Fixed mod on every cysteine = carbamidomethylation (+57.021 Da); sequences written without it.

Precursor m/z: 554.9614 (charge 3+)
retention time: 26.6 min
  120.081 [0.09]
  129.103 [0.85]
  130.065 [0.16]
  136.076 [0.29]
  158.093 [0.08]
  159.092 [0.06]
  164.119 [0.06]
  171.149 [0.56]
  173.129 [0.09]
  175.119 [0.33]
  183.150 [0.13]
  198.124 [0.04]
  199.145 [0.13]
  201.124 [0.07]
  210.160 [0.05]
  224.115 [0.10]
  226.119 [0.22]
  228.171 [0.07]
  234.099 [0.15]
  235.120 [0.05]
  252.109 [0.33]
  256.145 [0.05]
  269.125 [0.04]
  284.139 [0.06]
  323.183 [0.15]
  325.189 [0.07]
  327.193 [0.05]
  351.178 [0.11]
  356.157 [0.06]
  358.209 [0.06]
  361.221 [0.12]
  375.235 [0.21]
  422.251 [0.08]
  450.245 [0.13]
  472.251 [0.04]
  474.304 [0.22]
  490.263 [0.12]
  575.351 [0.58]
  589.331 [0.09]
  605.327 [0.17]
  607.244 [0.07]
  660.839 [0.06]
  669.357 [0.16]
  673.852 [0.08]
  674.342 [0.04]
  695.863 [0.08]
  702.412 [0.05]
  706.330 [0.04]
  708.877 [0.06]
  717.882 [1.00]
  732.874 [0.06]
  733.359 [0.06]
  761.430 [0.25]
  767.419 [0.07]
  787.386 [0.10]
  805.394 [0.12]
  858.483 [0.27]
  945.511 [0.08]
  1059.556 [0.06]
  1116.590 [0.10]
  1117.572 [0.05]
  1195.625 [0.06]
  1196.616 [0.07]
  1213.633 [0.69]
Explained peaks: y11 = 1213.633, y5 = 575.351, a2 = 171.149, int(GGH) = 252.109, y1 = 175.119, y7 = 858.483, y6 = 761.430, y4 = 474.304, y3 = 375.235, b5 = 450.245, b2 = 199.145, b9 = 805.394, int(VGGH) = 351.178, b9-H2O = 787.386, y10 = 1116.590, int(TV-CO) = 173.129, a5 = 422.251, y8 = 945.511, y1-NH3 = 158.093, int(TV) = 201.124, y11-NH3 = 1196.616, a3 = 228.171, y11-H2O = 1195.625, int(PW) = 284.139, y9 = 1059.556, int(PGNS) = 356.157, y3-NH3 = 358.209, y14(2+) = 732.874, immonium W = 159.092, int(HP) = 235.120, int(PW-CO) = 256.145, int(PGN) = 269.125
Peptide: VVGGHPGNSPWTVSLR
Confidence: very high
Formula: C74H115N23O21 | Calculated monoisotopic mass: 1661.8638 Da | Species: Homo sapiens | Neutral mass: 1661.862 Da | Order not shown by the fragments: G3-H5, S14-L15

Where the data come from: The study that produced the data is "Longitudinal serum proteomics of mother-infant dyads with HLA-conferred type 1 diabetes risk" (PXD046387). Sampled organism(s): Homo sapiens. Digestion: trypsin. Instrument used: Q Exactive HF. Fragmentation used: HCD.